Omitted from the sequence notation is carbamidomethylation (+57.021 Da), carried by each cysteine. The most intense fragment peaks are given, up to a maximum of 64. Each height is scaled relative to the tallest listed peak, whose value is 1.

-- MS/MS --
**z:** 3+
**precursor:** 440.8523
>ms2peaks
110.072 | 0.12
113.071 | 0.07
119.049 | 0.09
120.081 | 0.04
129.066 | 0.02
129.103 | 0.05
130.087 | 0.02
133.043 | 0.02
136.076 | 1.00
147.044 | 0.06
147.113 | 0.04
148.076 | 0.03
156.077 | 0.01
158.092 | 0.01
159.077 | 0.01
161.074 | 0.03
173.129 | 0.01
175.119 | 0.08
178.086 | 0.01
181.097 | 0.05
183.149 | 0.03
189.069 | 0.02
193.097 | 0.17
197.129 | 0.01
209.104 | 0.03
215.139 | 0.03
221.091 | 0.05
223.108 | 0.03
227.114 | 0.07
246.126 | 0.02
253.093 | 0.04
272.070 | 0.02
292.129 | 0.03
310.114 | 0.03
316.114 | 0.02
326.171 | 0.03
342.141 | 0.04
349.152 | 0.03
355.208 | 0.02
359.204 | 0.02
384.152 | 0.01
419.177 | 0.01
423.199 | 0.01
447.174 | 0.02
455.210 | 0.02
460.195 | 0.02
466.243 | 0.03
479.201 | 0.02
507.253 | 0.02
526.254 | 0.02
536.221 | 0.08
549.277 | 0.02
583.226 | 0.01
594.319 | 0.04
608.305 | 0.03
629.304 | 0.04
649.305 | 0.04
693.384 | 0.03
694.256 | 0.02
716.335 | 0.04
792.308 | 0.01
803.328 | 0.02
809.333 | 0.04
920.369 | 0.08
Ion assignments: y2 +HA (227.114) | y3 +D (342.141) | y4 +H (479.201) | y5 +G (536.221) | y6 +L (649.305) | y7 +C (809.333) | b2 +YG (221.091) | b3 +Y (384.152) | y2-H2O (209.104) | y8-NH3 (920.369) | y8-H2O(2+) (460.195) | a2 (193.097) | int(HD) (253.093) | int(YQ) (292.129) | int(GHD) (310.114) | int(GYQ) (349.152) | int(LGHD) (423.199) | int(GHDH) (447.174) | imm. H (110.072) | imm. C(cam) (133.043) | imm. Y (136.076)
Peptide call: YGYQCLGHDHA
How sure: firm, 99%
Modified residues: only the fixed ones
Mass error: -0.2 ppm
Bond coverage: 8 of 10
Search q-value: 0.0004
Observed mass: 1319.535 Da

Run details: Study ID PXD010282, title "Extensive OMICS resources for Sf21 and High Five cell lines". Species listed for the study: Spodoptera frugiperda and Trichoplusia ni. The proteins underwent trypsin digestion. Fragment peaks have been charge-reduced to 1+ wherever their charge could be determined.